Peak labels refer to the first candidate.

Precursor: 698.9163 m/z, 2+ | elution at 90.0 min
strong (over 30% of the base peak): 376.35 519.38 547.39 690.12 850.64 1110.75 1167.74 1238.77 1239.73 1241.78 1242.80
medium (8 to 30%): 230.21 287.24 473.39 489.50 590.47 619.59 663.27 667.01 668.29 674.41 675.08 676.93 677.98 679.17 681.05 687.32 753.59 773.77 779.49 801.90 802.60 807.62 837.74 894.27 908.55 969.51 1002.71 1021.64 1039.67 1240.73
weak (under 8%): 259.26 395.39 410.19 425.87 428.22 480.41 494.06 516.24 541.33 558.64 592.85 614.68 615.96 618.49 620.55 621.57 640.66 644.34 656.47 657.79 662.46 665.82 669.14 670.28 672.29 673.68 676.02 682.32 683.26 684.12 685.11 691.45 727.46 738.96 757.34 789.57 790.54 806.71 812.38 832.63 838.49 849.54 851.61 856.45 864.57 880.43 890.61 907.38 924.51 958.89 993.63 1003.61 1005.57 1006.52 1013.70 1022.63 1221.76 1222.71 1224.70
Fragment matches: 376.35 [y1]; 489.50 [y2]; 590.47 [y3]; 753.59 [y4]; 850.64 [y5]; 425.87 [y5 2+]; 1013.70 [y6]; 1110.75 [y7]; 287.24 [b1]; 547.39 [b3]; 644.34 [b4]; 807.62 [b5]; 908.55 [b6]; 1021.64 [b7]; 832.63 [y5-H2O]; 789.57 [b5-H2O]; 890.61 [b6-H2O]; 259.26 [a1]; 519.38 [a3]; 779.49 [a5]; 993.63 [a7]; 690.12 [prec-H2O 2+]; 790.54 [b5-H2O iso1]; 851.61 [y5 iso1]; 1022.63 [b7 iso1]
First choice: [+229.1629]-GPYPYTLK[+229.1629]
Match confidence: confident, 99%
Elemental formula: C62[13C]8H107N11[15N]2O16
Calculated monoisotopic mass: 1395.8168 Da
Share of listed intensity explained: 40%
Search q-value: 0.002
Protein: Heterogeneous nuclear ribonucleoprotein L (HNRNPL, P14866)
Organism: Homo sapiens
Specificity: one end was not made by the enzyme

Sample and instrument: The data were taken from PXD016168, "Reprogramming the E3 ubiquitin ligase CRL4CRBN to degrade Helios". Organism(s): Homo sapiens. Conditions of this sample: run type: fraction series; strain: Jurkat; material: cells; health: T-cell acute lymphoblastic leukemia cell line; time: 4 hours; tmt channels: vehicle (DMSO) x3, ALV1 1 µM, ALV2 1 µM; fraction: 12. Digestion protease: trypsin. Spectra from Orbitrap Fusion Lumos, fragmentation method CID. Fragment masses are of low resolution, good to about 0.5 m/z.